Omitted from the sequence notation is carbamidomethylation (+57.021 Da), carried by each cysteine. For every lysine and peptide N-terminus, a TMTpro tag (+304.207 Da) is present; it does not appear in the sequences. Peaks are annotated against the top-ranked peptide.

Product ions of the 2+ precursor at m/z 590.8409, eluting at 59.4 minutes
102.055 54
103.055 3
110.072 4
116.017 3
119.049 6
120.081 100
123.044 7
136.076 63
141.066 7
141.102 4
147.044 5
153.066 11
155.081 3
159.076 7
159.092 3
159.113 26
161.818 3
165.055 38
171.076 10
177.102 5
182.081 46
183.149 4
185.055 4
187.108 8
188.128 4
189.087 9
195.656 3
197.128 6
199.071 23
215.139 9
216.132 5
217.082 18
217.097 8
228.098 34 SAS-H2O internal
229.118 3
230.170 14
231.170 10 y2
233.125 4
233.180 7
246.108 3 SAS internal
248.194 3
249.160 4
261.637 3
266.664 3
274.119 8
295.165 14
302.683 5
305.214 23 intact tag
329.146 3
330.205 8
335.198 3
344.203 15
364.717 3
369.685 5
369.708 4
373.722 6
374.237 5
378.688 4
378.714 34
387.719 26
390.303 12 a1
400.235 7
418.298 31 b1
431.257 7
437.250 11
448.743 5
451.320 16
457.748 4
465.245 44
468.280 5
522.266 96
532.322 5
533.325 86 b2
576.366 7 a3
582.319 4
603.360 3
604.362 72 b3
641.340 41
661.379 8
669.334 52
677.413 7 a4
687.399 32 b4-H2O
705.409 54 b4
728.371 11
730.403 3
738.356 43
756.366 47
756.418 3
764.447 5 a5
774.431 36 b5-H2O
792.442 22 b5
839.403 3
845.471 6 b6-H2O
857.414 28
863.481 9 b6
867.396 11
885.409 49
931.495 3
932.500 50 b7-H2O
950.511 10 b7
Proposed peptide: IDATSASVL, secure
Formula: C45[13C]7H90N10[15N]2O18
Calculated monoisotopic mass: 1179.6672 Da
Matched intensity: 30%
Backbone bonds with an ion: 7 of 8
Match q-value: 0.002
Protein match: Protein disulfide-isomerase A4 (PDIA4, P13667)
Residues: 120-128
Precursor neutral mass: 1179.667 Da
Order not fixed by the main ion series: V8-L9

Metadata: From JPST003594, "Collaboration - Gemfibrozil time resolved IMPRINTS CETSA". Organism(s): Homo sapiens. The sample: strain: PC3; fraction: 7. The enzyme used for digestion was trypsin. Setup: Q Exactive, HCD.